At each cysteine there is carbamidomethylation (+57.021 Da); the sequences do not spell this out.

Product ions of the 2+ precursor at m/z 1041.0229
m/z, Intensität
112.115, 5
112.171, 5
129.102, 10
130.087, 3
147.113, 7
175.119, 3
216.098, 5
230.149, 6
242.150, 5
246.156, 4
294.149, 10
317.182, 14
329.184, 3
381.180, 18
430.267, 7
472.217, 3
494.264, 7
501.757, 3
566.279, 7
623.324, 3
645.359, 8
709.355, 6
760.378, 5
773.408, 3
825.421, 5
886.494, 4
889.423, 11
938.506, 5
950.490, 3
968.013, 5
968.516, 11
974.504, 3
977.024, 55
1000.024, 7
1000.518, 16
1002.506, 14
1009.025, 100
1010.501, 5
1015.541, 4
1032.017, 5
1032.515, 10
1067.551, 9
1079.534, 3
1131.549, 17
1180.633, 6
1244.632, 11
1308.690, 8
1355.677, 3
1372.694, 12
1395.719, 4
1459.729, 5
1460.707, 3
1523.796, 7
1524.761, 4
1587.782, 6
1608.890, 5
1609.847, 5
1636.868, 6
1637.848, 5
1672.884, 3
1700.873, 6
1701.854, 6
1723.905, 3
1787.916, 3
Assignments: 129.10 [y1-H2O], 130.09 [y1-NH3], 147.11 [y1], 230.15 [y2-CH4SO], 294.15 [y2], 317.18 [y3-CH4SO], 329.18 [LQS internal], 381.18 [y3], 430.27 [y4-CH4SO], 494.26 [y4], 501.76 [b8++], 566.28 [b9++], 645.36 [y6-CH4SO], 709.36 [y6], 760.38 [b6], 825.42 [b7-CH4SO], 889.42 [b7], 938.51 [b8-CH4SO], 950.49 [y8], 974.50 [a8], 1002.51 [b8], 1009.03 [p-CH4SO++], 1015.54 [y9-CH4SO], 1032.02 [p-H2O++], 1032.52 [p-NH3++], 1067.55 [b9-CH4SO], 1079.53 [y9], 1131.55 [b9], 1180.63 [b10-CH4SO], 1244.63 [b10], 1308.69 [b11-CH4SO], 1355.68 [b11-NH3], 1372.69 [b11], 1395.72 [b12-CH4SO], 1459.73 [b12], 1587.78 [b13], 1636.87 [b14-CH4SO], 1700.87 [b14], 1723.91 [b15-CH4SO], 1787.92 [b15]
Interpretation: RTM[Oxidation]QNLEIELQSQLSM[Oxidation]K [99%]
PTMs: oxidation on M3 and oxidation on M16
Monoisotopic mass: 2080.0293 Da
Intensity explained: 68%
Backbone bonds with an ion: 11 of 16
Order taken from the database: R1-L6

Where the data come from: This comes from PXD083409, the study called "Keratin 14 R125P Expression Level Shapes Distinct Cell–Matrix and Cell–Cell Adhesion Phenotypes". The sample was prepared from Homo sapiens. The sample: material: integrin adhesion complexes from keratinocytes; time: 72 h culture; extract: DTBP-crosslinked integrin adhesion complex isolation, in-gel trypsin digestion. Digested with trypsin. These spectra were measured on Q Exactive HF.